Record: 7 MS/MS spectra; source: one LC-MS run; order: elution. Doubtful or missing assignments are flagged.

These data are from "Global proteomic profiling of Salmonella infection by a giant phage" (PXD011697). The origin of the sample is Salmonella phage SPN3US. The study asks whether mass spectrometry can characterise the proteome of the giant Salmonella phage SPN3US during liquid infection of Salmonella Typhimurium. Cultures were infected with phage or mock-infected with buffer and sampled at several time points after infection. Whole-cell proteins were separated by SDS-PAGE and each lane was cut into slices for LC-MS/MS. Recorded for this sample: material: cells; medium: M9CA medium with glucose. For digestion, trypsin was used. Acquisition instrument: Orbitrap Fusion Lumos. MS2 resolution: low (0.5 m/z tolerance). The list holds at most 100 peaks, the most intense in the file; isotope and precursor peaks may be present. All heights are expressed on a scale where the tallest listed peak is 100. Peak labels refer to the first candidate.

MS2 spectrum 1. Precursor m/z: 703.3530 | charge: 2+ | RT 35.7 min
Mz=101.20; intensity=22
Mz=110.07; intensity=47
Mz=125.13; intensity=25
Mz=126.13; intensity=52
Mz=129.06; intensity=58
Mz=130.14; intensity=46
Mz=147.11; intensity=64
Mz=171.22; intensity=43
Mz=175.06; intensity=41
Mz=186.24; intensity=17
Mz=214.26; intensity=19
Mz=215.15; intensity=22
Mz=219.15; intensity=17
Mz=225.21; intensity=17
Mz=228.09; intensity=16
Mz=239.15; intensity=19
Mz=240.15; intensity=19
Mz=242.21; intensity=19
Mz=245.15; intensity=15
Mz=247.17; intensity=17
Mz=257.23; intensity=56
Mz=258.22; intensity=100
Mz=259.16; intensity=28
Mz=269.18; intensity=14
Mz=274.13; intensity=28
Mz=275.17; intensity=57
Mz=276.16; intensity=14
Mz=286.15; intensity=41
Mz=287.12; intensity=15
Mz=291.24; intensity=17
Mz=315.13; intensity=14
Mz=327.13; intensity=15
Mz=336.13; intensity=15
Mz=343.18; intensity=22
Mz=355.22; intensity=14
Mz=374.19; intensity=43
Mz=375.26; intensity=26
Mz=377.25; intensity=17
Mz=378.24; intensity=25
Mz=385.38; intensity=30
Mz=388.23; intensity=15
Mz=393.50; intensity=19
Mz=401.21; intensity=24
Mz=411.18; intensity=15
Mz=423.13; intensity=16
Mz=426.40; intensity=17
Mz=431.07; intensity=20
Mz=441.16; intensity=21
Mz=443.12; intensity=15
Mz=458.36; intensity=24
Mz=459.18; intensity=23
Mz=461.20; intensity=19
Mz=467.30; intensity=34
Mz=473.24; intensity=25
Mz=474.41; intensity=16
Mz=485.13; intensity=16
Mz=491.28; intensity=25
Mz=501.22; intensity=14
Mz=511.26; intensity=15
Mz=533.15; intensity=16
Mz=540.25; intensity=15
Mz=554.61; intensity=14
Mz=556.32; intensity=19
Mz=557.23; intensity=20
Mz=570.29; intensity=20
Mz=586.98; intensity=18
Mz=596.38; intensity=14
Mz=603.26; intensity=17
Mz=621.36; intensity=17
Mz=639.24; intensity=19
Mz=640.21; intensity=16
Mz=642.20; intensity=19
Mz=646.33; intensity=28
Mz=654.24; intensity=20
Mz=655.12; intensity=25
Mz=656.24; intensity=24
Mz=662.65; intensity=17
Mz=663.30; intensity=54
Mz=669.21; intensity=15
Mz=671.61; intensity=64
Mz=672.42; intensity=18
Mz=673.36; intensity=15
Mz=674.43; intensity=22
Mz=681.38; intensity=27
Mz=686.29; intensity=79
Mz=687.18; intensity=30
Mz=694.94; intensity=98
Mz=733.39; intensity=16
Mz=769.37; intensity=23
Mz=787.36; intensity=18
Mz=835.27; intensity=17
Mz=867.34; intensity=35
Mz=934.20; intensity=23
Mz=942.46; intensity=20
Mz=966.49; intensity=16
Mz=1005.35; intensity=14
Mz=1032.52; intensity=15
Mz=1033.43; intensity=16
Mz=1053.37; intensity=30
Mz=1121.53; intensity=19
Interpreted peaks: 129.06 y1-H2O, 147.11 y1, 171.22 b1, 257.23 y2-H2O, 258.22 a2, 269.18 b2-NH3, 275.17 y2, 286.15 b2, 374.19 y3, 401.21 b3, 441.16 b4-NH3, 467.30 b8^2, 473.24 y4, 733.39 y6, 769.37 b7-NH3, 1032.52 b9
Peptide matches:
  (+42.01)-KDDGNTIM(+15.99)VVQK [0.75]
  K(+42.01)DDGNTIM(+15.99)VVQK [0.05]
These differ only in where the modification sits.
Neutral mass: 1404.691 Da

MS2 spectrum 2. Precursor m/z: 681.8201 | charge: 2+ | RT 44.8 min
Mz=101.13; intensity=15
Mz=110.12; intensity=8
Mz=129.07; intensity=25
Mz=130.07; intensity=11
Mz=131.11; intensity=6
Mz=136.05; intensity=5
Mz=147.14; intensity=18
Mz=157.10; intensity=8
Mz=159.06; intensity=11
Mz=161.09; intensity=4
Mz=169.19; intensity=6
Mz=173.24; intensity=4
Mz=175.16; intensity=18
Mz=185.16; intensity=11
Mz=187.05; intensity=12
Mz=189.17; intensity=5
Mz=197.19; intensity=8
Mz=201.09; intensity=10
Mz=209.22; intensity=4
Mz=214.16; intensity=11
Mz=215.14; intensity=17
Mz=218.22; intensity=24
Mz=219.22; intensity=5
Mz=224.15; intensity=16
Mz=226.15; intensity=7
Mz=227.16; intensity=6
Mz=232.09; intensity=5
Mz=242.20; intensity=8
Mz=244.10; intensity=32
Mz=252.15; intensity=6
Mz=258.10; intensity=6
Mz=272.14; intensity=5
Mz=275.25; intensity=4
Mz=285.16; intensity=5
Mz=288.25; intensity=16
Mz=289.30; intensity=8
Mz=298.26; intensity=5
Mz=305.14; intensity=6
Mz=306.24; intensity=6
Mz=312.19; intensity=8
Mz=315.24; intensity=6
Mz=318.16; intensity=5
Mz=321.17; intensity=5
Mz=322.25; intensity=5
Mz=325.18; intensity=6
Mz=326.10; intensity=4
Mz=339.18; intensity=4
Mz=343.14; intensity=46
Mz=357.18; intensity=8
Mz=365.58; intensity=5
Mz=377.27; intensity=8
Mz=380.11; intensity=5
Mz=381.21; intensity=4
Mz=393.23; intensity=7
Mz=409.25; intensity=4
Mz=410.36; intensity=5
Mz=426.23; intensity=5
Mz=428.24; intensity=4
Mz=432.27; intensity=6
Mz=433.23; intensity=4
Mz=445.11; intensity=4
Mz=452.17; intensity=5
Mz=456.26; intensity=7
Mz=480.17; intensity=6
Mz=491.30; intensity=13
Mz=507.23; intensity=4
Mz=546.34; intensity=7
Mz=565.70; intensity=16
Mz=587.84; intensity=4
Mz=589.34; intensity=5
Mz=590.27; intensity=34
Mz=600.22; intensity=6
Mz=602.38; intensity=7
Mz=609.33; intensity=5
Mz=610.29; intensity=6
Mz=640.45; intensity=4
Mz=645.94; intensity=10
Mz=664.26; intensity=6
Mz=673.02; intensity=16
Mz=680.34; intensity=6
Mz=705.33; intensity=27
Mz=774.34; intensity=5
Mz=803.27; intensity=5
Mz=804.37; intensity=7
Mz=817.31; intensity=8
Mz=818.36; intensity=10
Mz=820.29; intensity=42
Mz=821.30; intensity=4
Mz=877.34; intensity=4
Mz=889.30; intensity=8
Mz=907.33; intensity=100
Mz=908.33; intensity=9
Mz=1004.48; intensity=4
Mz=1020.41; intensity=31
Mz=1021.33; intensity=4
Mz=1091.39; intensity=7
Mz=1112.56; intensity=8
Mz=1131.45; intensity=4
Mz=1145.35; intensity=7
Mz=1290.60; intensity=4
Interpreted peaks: 110.12 imm H, 129.07 y1-H2O, 147.14 y1, 159.06 b2, 201.09 y2-NH3, 218.22 y2, 244.10 a3, 272.14 b3, 288.25 y3-NH3, 305.14 y3, 452.17 y4, 456.26 b5-H2O, 589.34 y5, 673.02 prec-H2O^2, 774.34 b8, 889.30 y8, 1004.48 y9, 1091.39 y10
Peptide matches:
  SALSDNGEHFSAK [0.99]
Bonds covered: 9 of 12
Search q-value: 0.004
Neutral mass: 1361.626 Da

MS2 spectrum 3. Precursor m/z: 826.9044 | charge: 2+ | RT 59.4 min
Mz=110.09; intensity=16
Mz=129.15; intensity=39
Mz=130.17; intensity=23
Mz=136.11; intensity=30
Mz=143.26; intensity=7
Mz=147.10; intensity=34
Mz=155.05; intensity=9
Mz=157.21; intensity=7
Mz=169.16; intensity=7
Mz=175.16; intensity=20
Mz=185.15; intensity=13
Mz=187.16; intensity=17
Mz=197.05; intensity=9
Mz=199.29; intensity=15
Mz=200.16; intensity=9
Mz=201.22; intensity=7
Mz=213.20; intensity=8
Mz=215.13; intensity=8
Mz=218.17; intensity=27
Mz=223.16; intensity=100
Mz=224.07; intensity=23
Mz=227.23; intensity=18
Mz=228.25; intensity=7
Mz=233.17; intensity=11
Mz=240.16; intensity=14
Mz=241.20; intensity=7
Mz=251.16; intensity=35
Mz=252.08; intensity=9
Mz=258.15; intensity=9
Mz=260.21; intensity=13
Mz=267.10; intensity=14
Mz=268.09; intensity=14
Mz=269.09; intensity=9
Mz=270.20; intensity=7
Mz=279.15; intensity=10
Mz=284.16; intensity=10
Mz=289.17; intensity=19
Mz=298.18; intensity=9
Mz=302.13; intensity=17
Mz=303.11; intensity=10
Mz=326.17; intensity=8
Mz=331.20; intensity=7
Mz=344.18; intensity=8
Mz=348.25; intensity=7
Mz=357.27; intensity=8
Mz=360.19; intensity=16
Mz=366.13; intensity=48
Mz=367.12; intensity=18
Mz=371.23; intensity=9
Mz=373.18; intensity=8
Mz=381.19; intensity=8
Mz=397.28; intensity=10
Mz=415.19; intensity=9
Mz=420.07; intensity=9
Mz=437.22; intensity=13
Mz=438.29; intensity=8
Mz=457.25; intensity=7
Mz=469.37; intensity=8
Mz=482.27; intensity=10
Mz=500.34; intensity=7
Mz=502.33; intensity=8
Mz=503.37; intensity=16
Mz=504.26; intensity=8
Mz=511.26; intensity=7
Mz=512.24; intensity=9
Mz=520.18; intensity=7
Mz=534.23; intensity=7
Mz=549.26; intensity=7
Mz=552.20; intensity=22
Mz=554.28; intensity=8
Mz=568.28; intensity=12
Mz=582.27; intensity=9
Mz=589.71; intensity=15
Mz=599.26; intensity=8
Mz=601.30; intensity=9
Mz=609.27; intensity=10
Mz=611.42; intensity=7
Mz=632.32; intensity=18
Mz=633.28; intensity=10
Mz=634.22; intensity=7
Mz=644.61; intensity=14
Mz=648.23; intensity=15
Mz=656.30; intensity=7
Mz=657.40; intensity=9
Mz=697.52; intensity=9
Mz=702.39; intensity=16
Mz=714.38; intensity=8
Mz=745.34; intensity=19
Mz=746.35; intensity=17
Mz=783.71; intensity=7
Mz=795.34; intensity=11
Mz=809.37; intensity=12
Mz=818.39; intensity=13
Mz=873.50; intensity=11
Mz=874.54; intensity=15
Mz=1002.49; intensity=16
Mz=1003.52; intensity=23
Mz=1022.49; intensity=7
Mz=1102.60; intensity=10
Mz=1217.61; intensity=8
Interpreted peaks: 129.15 y1-H2O, 136.11 imm Y, 147.10 y1, 218.17 y2, 223.16 a2, 233.17 b2-H2O, 251.16 b2, 289.17 y3, 348.25 b3-H2O, 360.19 y4, 366.13 b3, 373.18 y7^2, 437.22 b4 or y8^2, 503.37 y5, 511.26 b9^2, 534.23 b5-H2O, 552.20 b5, 632.32 y6, 745.34 y7, 873.50 y8, 1002.49 y9, 1003.52 b9-H2O
Peptide matches:
  SYDADVEKLEE(+14.02)AAAK [0.80]
  SYDADVEKLE(+14.02)EAAAK [0.05]
These differ only in where the modification sits.
Source protein: Uncharacterized protein (SPN3US_0053, G5DEE6)
Neutral mass: 1651.794 Da

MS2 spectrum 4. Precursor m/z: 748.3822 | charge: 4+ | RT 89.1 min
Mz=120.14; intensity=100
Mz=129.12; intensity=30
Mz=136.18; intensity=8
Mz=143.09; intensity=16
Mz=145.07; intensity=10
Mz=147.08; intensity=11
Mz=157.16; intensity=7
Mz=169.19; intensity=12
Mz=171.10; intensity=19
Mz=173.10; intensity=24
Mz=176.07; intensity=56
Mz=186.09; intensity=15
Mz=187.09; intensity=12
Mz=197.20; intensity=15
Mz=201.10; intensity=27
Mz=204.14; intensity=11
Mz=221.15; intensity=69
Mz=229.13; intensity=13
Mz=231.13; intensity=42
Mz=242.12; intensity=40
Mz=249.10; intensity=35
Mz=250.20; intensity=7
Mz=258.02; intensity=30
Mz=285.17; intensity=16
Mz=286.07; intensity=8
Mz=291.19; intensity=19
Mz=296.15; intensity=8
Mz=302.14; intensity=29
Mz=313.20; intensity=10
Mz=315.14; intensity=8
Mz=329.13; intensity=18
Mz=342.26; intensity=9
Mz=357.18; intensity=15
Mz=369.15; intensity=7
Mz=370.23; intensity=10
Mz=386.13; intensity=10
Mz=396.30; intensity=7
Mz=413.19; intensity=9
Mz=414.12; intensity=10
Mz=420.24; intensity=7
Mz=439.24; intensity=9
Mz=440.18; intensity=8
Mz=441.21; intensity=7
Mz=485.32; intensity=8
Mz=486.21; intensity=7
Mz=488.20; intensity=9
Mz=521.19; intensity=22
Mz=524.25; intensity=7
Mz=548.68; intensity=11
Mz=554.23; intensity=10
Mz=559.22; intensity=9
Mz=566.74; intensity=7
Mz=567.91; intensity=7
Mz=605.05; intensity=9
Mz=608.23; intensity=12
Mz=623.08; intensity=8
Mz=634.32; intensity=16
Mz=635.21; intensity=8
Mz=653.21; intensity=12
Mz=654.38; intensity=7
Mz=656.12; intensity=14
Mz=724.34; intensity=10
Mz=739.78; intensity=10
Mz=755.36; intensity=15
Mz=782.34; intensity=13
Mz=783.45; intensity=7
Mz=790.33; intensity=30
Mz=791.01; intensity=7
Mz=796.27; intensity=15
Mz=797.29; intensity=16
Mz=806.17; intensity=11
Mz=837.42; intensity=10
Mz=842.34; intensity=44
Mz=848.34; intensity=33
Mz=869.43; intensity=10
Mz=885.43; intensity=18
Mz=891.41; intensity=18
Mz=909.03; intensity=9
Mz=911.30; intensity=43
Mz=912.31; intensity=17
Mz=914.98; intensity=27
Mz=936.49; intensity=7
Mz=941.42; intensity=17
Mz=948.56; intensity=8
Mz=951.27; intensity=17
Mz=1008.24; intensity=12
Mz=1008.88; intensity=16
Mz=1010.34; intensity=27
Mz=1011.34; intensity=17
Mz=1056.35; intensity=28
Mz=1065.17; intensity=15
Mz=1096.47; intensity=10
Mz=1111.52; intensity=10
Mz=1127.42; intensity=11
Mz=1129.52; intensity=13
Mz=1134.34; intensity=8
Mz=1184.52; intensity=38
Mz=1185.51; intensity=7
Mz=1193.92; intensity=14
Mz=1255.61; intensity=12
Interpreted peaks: 120.14 imm F, 129.12 y1-H2O, 136.18 imm Y, 147.08 y1, 186.09 y2-H2O, 204.14 y2, 221.15 a2, 231.13 b2-H2O, 249.10 b2, 291.19 y3, 302.14 b3-H2O, 420.24 y4, 488.20 b5-H2O or b9^2, 521.19 y5, 634.32 y6, 635.21 y6 isotope, 797.29 y7, 848.34 y22^3, 869.43 y15^2, 891.41 b16^2 or y23^3, 911.30 y8, 912.31 y8 isotope, 914.98 y24^3, 951.27 y16^2, 1065.17 y18^2, 1096.47 y9, 1129.52 y19^2, 1184.52 y20-H2O^2, 1193.92 y20^2
Peptide matches:
  FTAEGVQEIDYKDIATLK(+57.02)NYITESGK [0.90]
Bonds covered: 16 of 25
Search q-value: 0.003
Neutral mass: 2989.500 Da

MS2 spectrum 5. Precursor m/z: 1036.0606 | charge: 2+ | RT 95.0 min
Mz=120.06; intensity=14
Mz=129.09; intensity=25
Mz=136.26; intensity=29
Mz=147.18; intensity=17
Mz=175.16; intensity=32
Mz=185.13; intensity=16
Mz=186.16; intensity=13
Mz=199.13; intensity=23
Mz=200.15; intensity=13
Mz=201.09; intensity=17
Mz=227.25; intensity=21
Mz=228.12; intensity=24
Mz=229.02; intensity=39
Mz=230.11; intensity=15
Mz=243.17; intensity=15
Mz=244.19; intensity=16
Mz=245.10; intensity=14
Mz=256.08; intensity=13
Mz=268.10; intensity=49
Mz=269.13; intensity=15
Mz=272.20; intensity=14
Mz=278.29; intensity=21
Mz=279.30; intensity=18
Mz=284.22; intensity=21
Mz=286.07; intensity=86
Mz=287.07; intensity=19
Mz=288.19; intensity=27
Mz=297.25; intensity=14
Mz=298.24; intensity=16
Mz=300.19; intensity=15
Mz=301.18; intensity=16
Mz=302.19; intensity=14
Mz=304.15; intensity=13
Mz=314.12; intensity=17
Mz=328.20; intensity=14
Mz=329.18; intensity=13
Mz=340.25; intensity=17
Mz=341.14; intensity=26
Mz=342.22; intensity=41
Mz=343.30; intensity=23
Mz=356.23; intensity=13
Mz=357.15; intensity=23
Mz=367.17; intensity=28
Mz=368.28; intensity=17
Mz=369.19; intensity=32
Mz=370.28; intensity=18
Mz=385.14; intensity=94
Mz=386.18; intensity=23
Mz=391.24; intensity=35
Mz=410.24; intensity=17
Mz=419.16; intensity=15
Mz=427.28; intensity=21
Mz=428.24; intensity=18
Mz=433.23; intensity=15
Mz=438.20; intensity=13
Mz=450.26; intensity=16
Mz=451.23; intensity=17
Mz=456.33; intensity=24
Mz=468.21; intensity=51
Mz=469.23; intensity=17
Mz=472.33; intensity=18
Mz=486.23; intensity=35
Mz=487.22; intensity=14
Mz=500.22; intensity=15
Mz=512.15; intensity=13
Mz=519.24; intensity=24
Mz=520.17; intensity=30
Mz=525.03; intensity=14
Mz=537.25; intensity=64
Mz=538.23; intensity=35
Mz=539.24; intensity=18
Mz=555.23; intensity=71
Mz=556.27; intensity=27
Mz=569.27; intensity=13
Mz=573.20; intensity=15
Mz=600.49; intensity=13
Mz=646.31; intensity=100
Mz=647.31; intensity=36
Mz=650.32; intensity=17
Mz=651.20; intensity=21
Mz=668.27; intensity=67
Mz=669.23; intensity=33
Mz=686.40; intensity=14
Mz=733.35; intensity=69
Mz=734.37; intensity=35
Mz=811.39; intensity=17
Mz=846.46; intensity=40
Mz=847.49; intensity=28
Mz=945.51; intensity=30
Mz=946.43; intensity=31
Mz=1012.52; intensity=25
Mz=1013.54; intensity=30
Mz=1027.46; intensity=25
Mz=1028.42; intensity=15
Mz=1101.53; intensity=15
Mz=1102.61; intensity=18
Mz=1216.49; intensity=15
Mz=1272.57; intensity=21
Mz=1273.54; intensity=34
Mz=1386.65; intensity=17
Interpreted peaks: 129.09 y1-H2O, 147.18 y1, 268.10 b2-H2O, 286.07 b2, 357.15 a3, 367.17 b3-H2O, 385.14 b3, 386.18 b3 isotope, 391.24 y3, 468.21 b4-H2O, 486.23 b4, 487.22 b4 isotope, 555.23 b5-H2O, 573.20 b5, 646.31 y6, 647.31 y6 isotope, 668.27 b6-H2O, 669.23 b6-H2O isotope, 686.40 b6, 733.35 y7, 734.37 y7 isotope, 846.46 y8, 847.49 y8 isotope, 945.51 y9, 1027.46 b10, 1028.42 b10 isotope, 1101.53 y11, 1272.57 y13
Peptide matches:
  (+42.01)-ENVTSIIGNGVVLSPSALMK [0.90]
Bonds covered: 14 of 19
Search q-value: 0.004
Neutral mass: 2070.107 Da

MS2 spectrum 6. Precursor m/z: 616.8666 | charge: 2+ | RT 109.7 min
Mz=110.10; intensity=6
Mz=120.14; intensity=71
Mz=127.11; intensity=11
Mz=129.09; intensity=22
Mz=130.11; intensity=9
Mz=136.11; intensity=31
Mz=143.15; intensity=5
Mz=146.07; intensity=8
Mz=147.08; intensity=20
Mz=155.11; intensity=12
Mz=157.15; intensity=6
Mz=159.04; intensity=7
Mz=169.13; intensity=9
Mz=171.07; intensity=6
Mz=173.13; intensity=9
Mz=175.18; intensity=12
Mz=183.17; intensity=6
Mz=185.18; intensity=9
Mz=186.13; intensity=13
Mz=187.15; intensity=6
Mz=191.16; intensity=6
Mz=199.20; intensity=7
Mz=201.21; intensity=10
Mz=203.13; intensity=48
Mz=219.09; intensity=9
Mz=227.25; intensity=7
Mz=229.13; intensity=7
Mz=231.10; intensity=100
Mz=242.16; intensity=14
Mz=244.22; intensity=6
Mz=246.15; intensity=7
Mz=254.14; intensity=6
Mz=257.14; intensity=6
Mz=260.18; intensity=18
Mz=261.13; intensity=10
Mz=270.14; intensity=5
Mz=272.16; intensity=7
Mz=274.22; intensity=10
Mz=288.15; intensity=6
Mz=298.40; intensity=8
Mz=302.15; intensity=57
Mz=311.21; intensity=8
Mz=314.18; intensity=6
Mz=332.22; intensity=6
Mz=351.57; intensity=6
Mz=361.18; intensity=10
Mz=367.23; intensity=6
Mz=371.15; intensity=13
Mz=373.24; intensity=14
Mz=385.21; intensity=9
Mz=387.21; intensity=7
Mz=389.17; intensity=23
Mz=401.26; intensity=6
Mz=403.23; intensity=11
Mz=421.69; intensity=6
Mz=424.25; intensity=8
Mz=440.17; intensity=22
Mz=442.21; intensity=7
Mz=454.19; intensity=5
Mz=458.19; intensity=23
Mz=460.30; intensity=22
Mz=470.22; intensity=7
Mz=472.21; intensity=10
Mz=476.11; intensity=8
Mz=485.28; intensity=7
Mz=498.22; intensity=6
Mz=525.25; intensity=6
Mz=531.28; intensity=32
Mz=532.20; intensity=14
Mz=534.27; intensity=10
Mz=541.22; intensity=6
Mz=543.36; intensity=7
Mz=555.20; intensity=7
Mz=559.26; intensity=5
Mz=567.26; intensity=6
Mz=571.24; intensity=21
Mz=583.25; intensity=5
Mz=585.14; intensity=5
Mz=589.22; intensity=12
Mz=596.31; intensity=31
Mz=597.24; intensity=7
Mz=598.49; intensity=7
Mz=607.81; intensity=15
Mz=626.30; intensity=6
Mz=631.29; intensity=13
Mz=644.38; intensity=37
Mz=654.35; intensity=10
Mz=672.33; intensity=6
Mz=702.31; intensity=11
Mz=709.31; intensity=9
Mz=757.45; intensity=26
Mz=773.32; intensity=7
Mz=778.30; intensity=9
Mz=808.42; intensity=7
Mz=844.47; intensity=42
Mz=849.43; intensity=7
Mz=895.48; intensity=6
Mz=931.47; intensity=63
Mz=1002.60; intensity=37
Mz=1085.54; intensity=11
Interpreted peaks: none
Peptide matches: no reliable match
Neutral mass: 1231.719 Da

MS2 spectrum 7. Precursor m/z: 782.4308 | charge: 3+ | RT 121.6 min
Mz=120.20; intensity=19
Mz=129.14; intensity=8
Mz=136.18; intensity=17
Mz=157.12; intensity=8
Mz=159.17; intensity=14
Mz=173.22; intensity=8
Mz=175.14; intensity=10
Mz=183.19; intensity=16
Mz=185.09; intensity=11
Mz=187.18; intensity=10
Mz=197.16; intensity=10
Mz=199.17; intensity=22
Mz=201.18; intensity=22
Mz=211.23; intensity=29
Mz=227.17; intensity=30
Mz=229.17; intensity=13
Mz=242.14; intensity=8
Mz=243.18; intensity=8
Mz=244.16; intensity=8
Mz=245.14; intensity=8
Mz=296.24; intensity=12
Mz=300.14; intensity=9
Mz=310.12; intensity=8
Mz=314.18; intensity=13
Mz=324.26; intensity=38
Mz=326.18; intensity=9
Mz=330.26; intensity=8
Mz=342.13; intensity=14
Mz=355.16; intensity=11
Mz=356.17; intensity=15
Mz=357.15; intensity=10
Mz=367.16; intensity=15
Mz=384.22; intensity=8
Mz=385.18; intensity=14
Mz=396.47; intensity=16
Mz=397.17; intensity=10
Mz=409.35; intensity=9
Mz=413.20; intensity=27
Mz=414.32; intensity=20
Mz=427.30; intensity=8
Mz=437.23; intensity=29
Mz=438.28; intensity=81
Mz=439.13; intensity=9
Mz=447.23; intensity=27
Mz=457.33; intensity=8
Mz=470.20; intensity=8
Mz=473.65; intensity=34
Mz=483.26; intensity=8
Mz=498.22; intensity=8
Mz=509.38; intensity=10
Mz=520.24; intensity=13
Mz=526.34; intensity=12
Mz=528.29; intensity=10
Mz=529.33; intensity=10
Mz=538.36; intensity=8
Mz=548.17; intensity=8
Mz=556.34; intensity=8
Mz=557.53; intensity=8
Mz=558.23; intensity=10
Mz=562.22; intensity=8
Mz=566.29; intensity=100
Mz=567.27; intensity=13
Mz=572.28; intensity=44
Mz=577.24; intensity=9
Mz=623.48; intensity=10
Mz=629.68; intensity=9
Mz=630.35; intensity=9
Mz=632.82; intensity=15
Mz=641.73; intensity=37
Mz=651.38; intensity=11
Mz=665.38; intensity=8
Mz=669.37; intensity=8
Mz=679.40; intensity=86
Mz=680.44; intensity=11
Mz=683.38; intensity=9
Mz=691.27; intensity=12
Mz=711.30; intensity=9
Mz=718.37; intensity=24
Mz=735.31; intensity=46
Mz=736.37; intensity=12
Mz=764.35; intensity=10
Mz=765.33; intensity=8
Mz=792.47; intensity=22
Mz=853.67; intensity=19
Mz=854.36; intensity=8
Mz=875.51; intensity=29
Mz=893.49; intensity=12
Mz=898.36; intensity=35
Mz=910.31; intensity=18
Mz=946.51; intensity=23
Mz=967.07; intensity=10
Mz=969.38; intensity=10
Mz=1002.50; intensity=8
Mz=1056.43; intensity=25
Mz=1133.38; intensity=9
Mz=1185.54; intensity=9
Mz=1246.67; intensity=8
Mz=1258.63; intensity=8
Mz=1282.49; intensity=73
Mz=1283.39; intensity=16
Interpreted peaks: 157.12 y1-H2O, 159.17 y3^2, 175.14 y1, 183.19 a2, 211.23 b2, 296.24 a3, 300.14 y3-NH3, 324.26 b3, 397.17 y4-NH3, 437.23 b4, 498.22 y5-NH3, 566.29 b5, 567.27 b5 isotope, 572.28 y6, 641.73 y12^2, 651.38 a6, 679.40 b6, 680.44 b6 isotope, 691.27 y13^2, 735.31 y7, 736.37 y7 isotope, 792.47 b7, 875.51 b8-H2O, 893.49 b8, 898.36 y8, 969.38 y9, 1002.50 y19-H2O^2, 1056.43 y10, 1185.54 y11, 1282.49 y12, 1283.39 y12 isotope
Peptide matches:
  (+26.02)-IALIELITAVPESAYYGTPAAR [0.90]
Bonds covered: 17 of 21
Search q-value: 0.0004
Source protein: Putative tail sheath protein (SPN3US_0256, G5DEZ9)
Neutral mass: 2344.271 Da